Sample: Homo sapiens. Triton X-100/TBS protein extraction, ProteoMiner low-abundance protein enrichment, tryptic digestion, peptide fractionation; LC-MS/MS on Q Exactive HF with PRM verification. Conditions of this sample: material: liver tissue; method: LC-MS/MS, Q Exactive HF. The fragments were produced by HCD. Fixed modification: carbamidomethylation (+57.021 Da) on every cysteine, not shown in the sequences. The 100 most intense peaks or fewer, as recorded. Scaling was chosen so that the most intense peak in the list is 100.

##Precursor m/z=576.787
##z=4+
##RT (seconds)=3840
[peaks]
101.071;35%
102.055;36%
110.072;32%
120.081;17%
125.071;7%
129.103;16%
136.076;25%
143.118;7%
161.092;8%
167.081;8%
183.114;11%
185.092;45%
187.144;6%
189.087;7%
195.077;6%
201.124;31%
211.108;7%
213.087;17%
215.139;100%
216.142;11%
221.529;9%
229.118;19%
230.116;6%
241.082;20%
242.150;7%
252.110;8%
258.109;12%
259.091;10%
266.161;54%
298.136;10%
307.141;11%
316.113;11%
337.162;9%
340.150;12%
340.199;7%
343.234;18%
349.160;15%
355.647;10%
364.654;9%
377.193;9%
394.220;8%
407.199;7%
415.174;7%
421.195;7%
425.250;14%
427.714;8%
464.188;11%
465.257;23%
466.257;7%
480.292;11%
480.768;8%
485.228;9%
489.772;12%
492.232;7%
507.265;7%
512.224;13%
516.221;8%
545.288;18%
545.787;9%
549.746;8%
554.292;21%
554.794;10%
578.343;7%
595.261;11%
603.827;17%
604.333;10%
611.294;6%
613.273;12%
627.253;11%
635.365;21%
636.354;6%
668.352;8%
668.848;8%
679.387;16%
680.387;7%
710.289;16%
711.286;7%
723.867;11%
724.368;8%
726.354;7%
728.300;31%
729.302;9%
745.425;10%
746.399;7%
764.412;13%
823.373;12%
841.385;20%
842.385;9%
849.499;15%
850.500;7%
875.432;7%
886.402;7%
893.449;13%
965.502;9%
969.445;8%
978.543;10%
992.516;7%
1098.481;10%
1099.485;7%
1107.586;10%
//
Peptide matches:
1. DPGGHYTLQEVEEGLAQHKPV | firm
Modifications: none; Chemical formula: C101H154N28O34; Monoisotopic mass: 2303.1182 Da; Share of listed intensity explained: 77%; Bond coverage: 14 of 20; Neutral mass: 2303.119 Da; Order not shown by the fragments: D1-P2, G3-H5, G14-L15, A16-Q17, P20-V21
Marked peaks: imm(Q) at 101.071; imm(E) at 102.055; imm(H) at 110.072; imm(Y) at 136.076; a2 at 185.092; b2-18 at 195.077; int(EV-28) at 201.124; int(EV-18) at 211.108; b2 at 213.087; y2 at 215.139; y2 13C at 216.142; int(EV) at 229.118; int(QE-28) at 230.116; int(EE-18) at 241.082; int(LQ) at 242.150; int(GGH) at 252.110; int(QE) at 258.109; int(EE) at 259.091; int(HK) at 266.161; int(EEG) at 316.113; int(AQH) at 337.162; y6^2+ at 340.199; y3 at 343.234; int(PGGH) at 349.160; b7-18^2+ at 355.647; b7^2+ at 364.654; int(QHK) at 394.220; int(GGHY) at 415.174; b8^2+ at 421.195; y8^2+ at 425.250; b5 at 464.188; int(AQHK) at 465.257; int(AQHK) 13C at 466.257; y4 at 480.292; y9-18^2+ at 480.768; b9^2+ at 485.228; y9^2+ at 489.772; int(PGGHY) at 512.224; y10-18^2+ at 545.288; y10-18^2+ 13C at 545.787; b10^2+ at 549.746; y10^2+ at 554.292; y10^2+ 13C at 554.794; y11^2+ at 603.827; y11^2+ 13C at 604.333; int(PGGHYT) at 613.273; b6 at 627.253; y12^2+ at 668.352; y12^2+ 13C at 668.848; y6 at 679.387; y6 13C at 680.387; b7-18 at 710.289; b7-18 13C at 711.286; y13-17^2+ at 723.867; y13-17^2+ 13C at 724.368; b7 at 728.300; b7 13C at 729.302; b8-18 at 823.373; b8 at 841.385; b8 13C at 842.385; y8 at 849.499; y8 13C at 850.500; b9 at 969.445; y9 at 978.543; b10 at 1098.481; b10 13C at 1099.485; y10 at 1107.586